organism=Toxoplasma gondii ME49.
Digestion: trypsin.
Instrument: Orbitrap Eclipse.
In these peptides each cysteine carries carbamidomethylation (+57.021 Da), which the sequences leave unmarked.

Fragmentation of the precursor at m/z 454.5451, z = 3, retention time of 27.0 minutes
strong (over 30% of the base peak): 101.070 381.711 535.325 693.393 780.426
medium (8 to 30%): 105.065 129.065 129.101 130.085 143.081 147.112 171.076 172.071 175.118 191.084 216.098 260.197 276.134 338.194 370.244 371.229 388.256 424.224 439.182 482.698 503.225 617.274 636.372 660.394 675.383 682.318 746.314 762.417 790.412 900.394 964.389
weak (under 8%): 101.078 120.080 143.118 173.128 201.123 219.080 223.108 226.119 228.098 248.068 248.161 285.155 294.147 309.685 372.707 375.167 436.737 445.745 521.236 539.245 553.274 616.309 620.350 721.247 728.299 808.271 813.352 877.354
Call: NGLISMEEGHM[Oxidation]K
How sure: 99%
Modified residues: oxidation on M11 | Monoisotopic mass: 1360.6115 Da | Mass error: +1.4 ppm | Explained intensity: 23% | Bond coverage: 8 of 11 | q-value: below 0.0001 | Source protein: Nuclear factor NF7 (TGME49_248810, S8ES02) | Protein positions: 409-420 | Organism: Toxoplasma gondii | Measured neutral mass: 1360.613 Da | Order not fixed by the main ion series: N1-G2, E8-H10
Peaks accounted for:
mz,ion
147.112,y1+
294.147,y2+
617.274,y5+
746.314,y6+
877.354,y7+
439.182,y7++
964.389,y8+
482.698,y8++
539.245,y9++
172.071,b2+
285.155,b3+
616.309,b6+
129.101,y1-H2O+
130.085,y1-NH3+
553.274,y5-CH4SO+
682.318,y6-CH4SO+
728.299,y6-H2O+
813.352,y7-CH4SO+
900.394,y8-CH4SO+